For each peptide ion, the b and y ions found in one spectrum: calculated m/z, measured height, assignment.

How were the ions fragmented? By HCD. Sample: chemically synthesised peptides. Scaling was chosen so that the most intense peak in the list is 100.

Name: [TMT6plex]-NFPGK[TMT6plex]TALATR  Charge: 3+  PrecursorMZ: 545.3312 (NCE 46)
	175.119; 91 (y1)
	276.167; 9 (y2)
	344.213; 100 (b1)
	347.204; 12 (y3)
	460.288; 9 (y4)
	491.282; 56 (b2)
	501.810; 25 (b5++)
	523.830; 3 (y8++)
	531.325; 14 (y5)
	552.334; 30 (b6++)
	572.356; 24 (y9++)
	587.853; 34 (b7++)
	632.373; 14 (y6)
	644.395; 14 (b8++)
	645.356; 8 (b4)
	645.890; 11 (y10++)
	730.437; 8 (b10++)
	1046.652; 4 (y8)
	1143.705; 14 (y9)
	1290.773; 2 (y10)

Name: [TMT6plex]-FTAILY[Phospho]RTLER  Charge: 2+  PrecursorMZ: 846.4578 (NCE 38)
	175.119; 100 (y1)
	304.162; 11 (y2)
	377.239; 61 (b1)
	417.246; 13 (y3)
	478.286; 41 (b2)
	518.293; 19 (y4)
	549.323; 62 (b3)
	607.818; 9 (y9++)
	662.407; 52 (b4)
	694.881; 11 (b9++)
	759.402; 50 (b10++)
	775.492; 37 (b5)
	917.424; 11 (y6)
	1030.508; 16 (y7)
	1214.629; 15 (y9)
	1315.677; 19 (y10)

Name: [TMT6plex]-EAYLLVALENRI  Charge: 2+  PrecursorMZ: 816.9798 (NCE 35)
	359.213; 58 (b1)
	402.246; 80 (y3)
	430.250; 56 (b2)
	593.313; 57 (b3)
	706.397; 80 (b4)
	715.410; 29 (y6)
	751.432; 28 (b11++)
	814.478; 41 (y7)
	819.481; 100 (b5)
	918.550; 47 (b6)
	927.562; 40 (y8)
	989.587; 49 (b7)
	1040.646; 20 (y9)
	1102.671; 12 (b8)
	1203.710; 25 (y10)
	1231.714; 15 (b9)
	1274.747; 33 (y11)

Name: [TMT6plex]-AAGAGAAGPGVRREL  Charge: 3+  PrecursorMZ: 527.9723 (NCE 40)
	301.207; 16 (b1)
	365.222; 2 (y6++)
	372.244; 10 (b2)
	413.748; 8 (y7++)
	417.246; 9 (y3)
	429.266; 21 (b3)
	442.259; 8 (y8++)
	477.778; 3 (y9++)
	500.303; 20 (b4)
	513.296; 2 (y10++)
	541.807; 4 (y11++)
	557.324; 100 (b5)
	577.325; 4 (y12++)
	583.336; 4 (b12++)
	605.836; 10 (y13++)
	628.362; 83 (b6)
	641.355; 23 (y14++)
	672.415; 2 (y5)
	699.399; 19 (b7)
	756.420; 19 (b8)
	826.489; 3 (y7)
	883.511; 4 (y8)
	954.548; 2 (y9)
	1009.563; 1 (b11)
	1025.585; 1 (y10)
	1082.607; 2 (y11)
	1153.644; 1 (y12)
	1210.665; 2 (y13)

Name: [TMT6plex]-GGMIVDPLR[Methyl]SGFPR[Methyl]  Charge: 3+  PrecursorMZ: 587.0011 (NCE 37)
	189.135; 3 (y1)
	286.187; 1 (y2)
	287.192; 1 (b1)
	344.213; 2 (b2)
	475.254; 8 (b3)
	479.285; 100 (y8++)
	490.277; 2 (y4)
	577.309; 6 (y5)
	588.338; 8 (b4)
	687.406; 3 (b5)
	737.408; 2 (b12++)
	802.433; 29 (b6)

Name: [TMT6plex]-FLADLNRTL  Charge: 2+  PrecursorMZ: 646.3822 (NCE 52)
	132.102; 12 (y1)
	233.150; 4 (y2)
	377.239; 100 (b1)
	389.251; 8 (y3)
	490.323; 47 (b2)
	503.294; 28 (y4)
	561.360; 21 (b3)
	616.378; 17 (y5)
	676.387; 75 (b4)
	731.405; 1 (y6)
	789.471; 3 (b5)
	802.442; 3 (y7)
	903.514; 3 (b6)
	915.526; 1 (y8)

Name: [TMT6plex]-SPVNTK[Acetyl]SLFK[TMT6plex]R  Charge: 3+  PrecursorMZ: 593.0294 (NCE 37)
	175.119; 42 (y1)
	266.692; 3 (y2++)
	317.202; 40 (b1)
	340.226; 6 (y3++)
	396.768; 3 (y4++)
	440.284; 4 (y5++)
	449.763; 2 (b6++)
	493.279; 3 (b7++)
	513.323; 14 (b3)
	525.337; 5 (y6++)
	532.377; 5 (y2)
	575.861; 6 (y7++)
	627.366; 16 (b4)
	632.882; 10 (y8++)
	679.445; 7 (y3)
	682.417; 6 (y9++)
	728.414; 13 (b5)
	730.943; 100 (y10++)
	792.529; 3 (y4)
	879.561; 9 (y5)
	898.520; 4 (b6)
	985.552; 4 (b7)
	1150.715; 3 (y7)
	1264.757; 4 (y8)